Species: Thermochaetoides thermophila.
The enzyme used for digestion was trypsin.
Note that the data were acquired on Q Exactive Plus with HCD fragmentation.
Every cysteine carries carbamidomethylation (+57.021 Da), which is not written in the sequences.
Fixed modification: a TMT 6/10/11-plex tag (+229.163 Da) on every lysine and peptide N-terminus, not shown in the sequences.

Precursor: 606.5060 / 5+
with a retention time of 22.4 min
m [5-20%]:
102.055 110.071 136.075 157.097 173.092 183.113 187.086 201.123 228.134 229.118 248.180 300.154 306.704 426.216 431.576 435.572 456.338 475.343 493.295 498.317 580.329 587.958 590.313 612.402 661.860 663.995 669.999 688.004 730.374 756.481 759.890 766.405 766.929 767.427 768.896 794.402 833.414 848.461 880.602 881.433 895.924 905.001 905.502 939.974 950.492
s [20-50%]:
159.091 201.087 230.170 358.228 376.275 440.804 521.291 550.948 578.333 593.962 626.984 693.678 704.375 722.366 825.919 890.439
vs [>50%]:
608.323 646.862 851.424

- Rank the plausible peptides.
  #1 QYSWGVAEVENEDHCDFKK (0.99)

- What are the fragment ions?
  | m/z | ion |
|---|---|
| 376.275 | y1 +K |
| 880.602 | y3 +FK |
| 440.804 | y3++ |
| 498.317 | y4++ +D |
| 578.333 | y5++ +C |
| 646.862 | y6++ +H |
| 431.576 | y6+++ |
| 704.375 | y7++ +D |
| 768.896 | y8++ +E |
| 825.919 | y9++ +N |
| 550.948 | y9+++ |
| 890.439 | y10++ +E |
| 593.962 | y10+++ |
| 939.974 | y11++ +V |
| 626.984 | y11+++ |
| 669.999 | y12+++ +E |
| 693.678 | y13+++ +A |
| 358.228 | b1 +Q |
| 521.291 | b2 +Y |
| 608.323 | b3 +S |
| 794.402 | b4 +W |
| 851.424 | b5 +G |
| 950.492 | b6 +V |
| 759.890 | y8-H2O++ |
| 881.433 | y10-H2O++ |
| 590.313 | b3-H2O |
| 833.414 | b5-H2O |
| 493.295 | a2 |
| 580.329 | a3 |
| 766.405 | a4 |
| 157.097 | int(GV) |
| 173.092 | int(AE-CO) |
| 201.087 | int(AE) |
| 201.123 | int(EV-CO) |
| 228.134 | int(GVA) |
| 229.118 | int(EV) |
| 300.154 | int(VAE) |
| 102.055 | immonium E |
| 110.071 | immonium H |
| 136.075 | immonium Y |
| 159.091 | immonium W |
| 230.170 | whole tag |

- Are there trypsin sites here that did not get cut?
  Yes; the enzyme missed 1, after K18.

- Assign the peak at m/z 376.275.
  m/z 376.275 corresponds to y1, i.e. the last residue (K), charge 1+.

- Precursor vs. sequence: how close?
  Error in ppm: -2.3 (calculated m/z 606.5074).